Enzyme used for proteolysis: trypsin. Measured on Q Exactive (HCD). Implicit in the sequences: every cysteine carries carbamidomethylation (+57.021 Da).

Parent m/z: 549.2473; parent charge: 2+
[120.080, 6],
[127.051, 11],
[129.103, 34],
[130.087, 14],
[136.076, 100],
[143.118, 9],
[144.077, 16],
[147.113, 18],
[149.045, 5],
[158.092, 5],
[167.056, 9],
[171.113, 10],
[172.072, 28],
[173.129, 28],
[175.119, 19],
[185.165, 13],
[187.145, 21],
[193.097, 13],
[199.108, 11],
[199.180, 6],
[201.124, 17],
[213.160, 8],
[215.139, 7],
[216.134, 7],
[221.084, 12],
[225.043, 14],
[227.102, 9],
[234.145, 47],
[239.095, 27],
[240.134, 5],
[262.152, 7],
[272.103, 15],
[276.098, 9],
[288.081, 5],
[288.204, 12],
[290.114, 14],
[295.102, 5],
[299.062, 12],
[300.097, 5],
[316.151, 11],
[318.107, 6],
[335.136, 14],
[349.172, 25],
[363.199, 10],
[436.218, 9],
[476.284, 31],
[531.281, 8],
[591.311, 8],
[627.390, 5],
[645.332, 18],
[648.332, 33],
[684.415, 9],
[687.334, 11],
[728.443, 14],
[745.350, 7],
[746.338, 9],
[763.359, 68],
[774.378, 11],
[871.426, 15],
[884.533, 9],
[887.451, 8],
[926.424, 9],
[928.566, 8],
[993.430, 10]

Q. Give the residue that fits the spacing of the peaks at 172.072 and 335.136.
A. That is a gap of 163.064, so it matches tyrosine (Y) (residue mass 163.063).

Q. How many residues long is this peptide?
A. 10 residues in total.

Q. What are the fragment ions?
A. Y immonium at 136.076; a2 at 144.077; y1-17 at 158.092; b2 at 172.072; y1 at 175.119; y2 at 262.152; int(N(deam)GD) at 288.081; b3-17 at 318.107; b3 at 335.136; y3 at 363.199; y4 at 476.284; y5 at 591.311; y6 at 648.332; y7-18 at 745.350; y7-17 at 746.338; y7 at 763.359; y8 at 926.424

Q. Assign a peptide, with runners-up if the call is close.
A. {"NGYN(deam)GDLTSR": "very high, 99%"}

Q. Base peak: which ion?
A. The peak at m/z 136.076 is Y immonium: the immonium ion of tyrosine.

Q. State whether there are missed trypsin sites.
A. It has none.

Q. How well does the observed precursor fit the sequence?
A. The error is +1.4 ppm relative to the theoretical m/z of 549.2465.